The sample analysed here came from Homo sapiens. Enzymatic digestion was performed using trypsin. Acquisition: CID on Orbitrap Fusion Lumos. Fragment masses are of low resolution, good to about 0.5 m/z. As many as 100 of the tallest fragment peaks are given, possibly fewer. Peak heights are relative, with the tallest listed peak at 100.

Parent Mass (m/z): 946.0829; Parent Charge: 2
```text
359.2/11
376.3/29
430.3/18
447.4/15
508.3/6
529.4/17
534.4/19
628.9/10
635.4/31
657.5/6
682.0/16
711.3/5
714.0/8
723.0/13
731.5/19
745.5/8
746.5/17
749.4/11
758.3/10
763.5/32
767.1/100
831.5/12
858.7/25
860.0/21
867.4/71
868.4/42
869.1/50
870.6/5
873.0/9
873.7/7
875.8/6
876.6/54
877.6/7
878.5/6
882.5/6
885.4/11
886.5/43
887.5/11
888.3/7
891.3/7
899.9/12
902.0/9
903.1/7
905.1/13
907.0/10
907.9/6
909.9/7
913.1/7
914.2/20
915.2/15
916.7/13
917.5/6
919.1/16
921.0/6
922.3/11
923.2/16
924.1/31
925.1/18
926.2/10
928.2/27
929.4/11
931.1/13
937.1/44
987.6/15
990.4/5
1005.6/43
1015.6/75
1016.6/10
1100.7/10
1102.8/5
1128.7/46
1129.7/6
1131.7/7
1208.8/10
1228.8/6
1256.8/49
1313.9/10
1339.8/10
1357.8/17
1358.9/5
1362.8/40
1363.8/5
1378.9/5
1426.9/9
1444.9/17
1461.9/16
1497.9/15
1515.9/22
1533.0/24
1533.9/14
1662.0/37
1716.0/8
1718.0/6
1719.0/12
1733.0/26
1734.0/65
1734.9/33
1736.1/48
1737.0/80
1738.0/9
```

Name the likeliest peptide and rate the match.
[+229.1629]-EAVK[+229.1629]EIQTSAK[+229.1629]
Est. probability: 0.99

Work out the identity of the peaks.
376.3 -> y1 | 447.4 -> y2 | 534.4 -> y3 | 635.4 -> y4 | 763.5 -> y5 | 876.6 -> y6 | 1005.6 -> y7 | 1362.8 -> y8 | 682.0 -> y8++ | 1461.9 -> y9 | 731.5 -> y9++ | 1533.0 -> y10 | 767.1 -> y10++ | 359.2 -> b1 | 430.3 -> b2 | 529.4 -> b3 | 886.5 -> b4 | 1015.6 -> b5 | 508.3 -> b5++ | 1128.7 -> b6 | 1256.8 -> b7 | 628.9 -> b7++ | 1357.8 -> b8 | 1444.9 -> b9 | 1515.9 -> b10 | 745.5 -> y5-H2O | 746.5 -> y5-NH3 | 1339.8 -> b8-H2O | 1426.9 -> b9-H2O | 1497.9 -> b10-H2O | 858.7 -> a4 | 1228.8 -> a7 | 987.6 -> y7-H2O or a5 | 937.1 -> p-H2O++ | 877.6 -> y6 isotope | 887.5 -> b4 isotope | 1016.6 -> b5 isotope | 1129.7 -> b6 isotope | 1358.9 -> b8 isotope | 1363.8 -> y8 isotope | 1533.9 -> y10 isotope